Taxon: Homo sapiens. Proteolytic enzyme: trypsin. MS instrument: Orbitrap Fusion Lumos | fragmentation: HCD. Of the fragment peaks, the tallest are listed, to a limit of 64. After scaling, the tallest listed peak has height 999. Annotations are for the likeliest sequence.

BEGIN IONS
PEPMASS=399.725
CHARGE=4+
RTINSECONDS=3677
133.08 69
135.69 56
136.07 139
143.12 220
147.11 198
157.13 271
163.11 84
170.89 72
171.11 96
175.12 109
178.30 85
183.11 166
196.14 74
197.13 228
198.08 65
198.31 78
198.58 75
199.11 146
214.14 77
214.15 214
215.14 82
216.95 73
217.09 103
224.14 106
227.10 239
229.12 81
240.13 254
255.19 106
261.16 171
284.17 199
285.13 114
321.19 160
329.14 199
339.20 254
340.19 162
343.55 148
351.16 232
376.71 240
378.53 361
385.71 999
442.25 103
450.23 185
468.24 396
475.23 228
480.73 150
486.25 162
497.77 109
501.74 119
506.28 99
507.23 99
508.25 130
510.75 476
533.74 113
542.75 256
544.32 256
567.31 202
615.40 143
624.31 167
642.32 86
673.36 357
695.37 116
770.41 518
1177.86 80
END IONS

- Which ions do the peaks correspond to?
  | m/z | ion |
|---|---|
| 147.11 | y1 |
| 284.17 | y2 |
| 544.32 | y4 |
| 673.36 | y5 |
| 770.41 | y6 |
| 385.71 | y6 2+ |
| 442.25 | y7 2+ |
| 506.28 | y8 2+ |
| 486.25 | b4 |
| 376.71 | y6-H2O 2+ |
| 497.77 | y8-NH3 2+ |
| 240.13 | b2-H2O |
| 339.20 | b3-H2O |
| 340.19 | b3-NH3 |
| 468.24 | b4-H2O |
| 567.31 | b5-H2O |
| 695.37 | b6-H2O |
| 199.11 | internal PE-CO |
| 227.10 | internal PE |
| 229.12 | internal VE |
| 261.16 | internal LF |
| 285.13 | internal FH |
| 624.31 | internal PELFH |

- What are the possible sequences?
  EKVEVQLPELFHK
P(correct): 99%

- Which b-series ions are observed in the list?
  b4.